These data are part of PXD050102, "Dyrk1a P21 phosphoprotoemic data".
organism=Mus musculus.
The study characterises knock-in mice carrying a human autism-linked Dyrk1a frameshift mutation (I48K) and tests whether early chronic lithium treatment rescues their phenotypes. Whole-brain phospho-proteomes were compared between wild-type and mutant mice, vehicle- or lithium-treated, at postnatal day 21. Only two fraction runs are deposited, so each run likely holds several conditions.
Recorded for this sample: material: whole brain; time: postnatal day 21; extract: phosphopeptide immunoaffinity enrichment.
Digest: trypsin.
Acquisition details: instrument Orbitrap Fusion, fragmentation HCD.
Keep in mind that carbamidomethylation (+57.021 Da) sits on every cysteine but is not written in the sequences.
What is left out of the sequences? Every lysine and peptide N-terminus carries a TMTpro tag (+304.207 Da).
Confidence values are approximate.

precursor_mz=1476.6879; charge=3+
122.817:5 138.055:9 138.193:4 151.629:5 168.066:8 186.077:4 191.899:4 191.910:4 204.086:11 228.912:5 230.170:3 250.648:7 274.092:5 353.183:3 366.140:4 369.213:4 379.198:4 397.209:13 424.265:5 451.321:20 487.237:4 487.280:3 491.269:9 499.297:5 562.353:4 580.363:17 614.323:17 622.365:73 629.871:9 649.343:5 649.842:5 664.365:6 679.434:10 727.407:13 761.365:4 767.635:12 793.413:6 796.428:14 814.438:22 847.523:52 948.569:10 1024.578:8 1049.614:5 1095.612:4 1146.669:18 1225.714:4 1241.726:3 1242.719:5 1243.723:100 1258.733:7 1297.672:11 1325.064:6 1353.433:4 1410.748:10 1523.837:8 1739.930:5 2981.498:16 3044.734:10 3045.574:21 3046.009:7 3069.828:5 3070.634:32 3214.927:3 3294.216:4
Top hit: GHDLSPLASDILTNTS(ph)GS(ph)M(ox)DEGDDYLPPTTPAVEK, speculative, 25% or GHDLSPLASDILT(ph)NTS(ph)GSM(ox)DEGDDYLPPTTPAVEK, speculative, 15% or GHDLSPLASDILT(ph)NTSGS(ph)M(ox)DEGDDYLPPTTPAVEK, speculative, 10% or GHDLSPLASDILTNT(ph)SGS(ph)M(ox)DEGDDYLPPTTPAVEK, speculative, 10%
Measured neutral mass: 4427.042 Da
Marked peaks (best match): y9 at 1243.72; y9 2+ at 622.37; y5 at 847.52; b5 at 814.44; y1 at 451.32; y8 at 1146.67; y2 at 580.36; b3 at 614.32; b5-H2O at 796.43; b4 at 727.41; internal-PPTT at 397.21; b10 at 1297.67; y6 at 948.57; b11 at 1410.75; y3 at 679.43; b12 at 1523.84; b7 at 1024.58; y7 at 1049.61; b10 2+ isotope at 649.84; b2 at 499.30; b10 2+ at 649.34; y5 2+ at 424.27; y9-H2O at 1225.71; b8 at 1095.61; y2-H2O at 562.35; internal-SPLA at 369.21